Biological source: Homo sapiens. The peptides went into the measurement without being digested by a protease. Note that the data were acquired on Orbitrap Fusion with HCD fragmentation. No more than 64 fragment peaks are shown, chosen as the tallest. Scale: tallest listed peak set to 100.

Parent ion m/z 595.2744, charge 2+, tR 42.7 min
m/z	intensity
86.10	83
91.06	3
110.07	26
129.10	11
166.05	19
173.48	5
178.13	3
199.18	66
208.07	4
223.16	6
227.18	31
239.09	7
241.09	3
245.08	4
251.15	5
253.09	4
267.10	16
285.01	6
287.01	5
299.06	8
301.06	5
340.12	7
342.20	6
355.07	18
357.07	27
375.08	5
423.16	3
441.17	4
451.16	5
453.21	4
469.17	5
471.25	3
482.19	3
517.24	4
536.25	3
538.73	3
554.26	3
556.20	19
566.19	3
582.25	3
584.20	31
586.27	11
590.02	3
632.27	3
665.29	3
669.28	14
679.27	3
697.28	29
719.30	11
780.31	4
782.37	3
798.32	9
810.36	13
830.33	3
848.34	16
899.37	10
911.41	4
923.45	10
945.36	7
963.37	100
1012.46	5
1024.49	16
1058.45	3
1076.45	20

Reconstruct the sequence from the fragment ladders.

The precursor at m/z 595.2744, charge 2+, has a neutral mass of 1188.534 Da.

In the y series, reading runs from the C-terminus and begins at water plus a proton (19.018):
y1 166.05: +147.03 = M(+15.99)
y2 267.10: +101.05 = T
y4 517.24: +250.14 = possibly H + L/I (order not shown)
y5 632.27: +115.03 = D
y6 719.30: +87.03 = S
y7 848.34: +129.04 = E
y8 963.37: +115.03 = D
y9 1076.45: +113.08 = L/I
Final y -> MH+: 113.09 = L/I

b series (read from the N-terminus; start 1.007, a proton):
b2 227.18: +226.17 = possibly L/I + L/I
b3 342.20: +115.02 = D
b4 471.25: +129.05 = E
b? 810.36: +339.11 = an unread stretch
b? 923.45: +113.09 = L/I
b? 1024.49: +101.04 = T
From the final b ion to the whole peptide (MH+ minus water): 147.04 = M(+15.99)

Joining the ladders at b 810.36 and y 517.24: 137.05 = H

Peptide match ILDESDHITM(+15.99); calc. mass 1188.533 Da. These steps cannot tell L from I.

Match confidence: 0.99
Peak identities:
166.05	y1
267.10	y2
517.24	y4
632.27	y5
719.30	y6
848.34	y7
963.37	y8
482.19	y8++
1076.45	y9
538.73	y9++
227.18	b2
342.20	b3
471.25	b4
810.36	b7
923.45	b8
1024.49	b9
830.33	y7-H2O
899.37	y8-CH4SO
945.36	y8-H2O
1012.46	y9-CH4SO
1058.45	y9-H2O
199.18	a2
782.37	a7
586.27	p-H2O++
223.16	int HI-CO
245.08	int DE
251.15	int HI
253.09	int DH
340.12	int SDH
453.21	int SDHI
469.17	int ESDH
86.10	L/I immonium
110.07	H immonium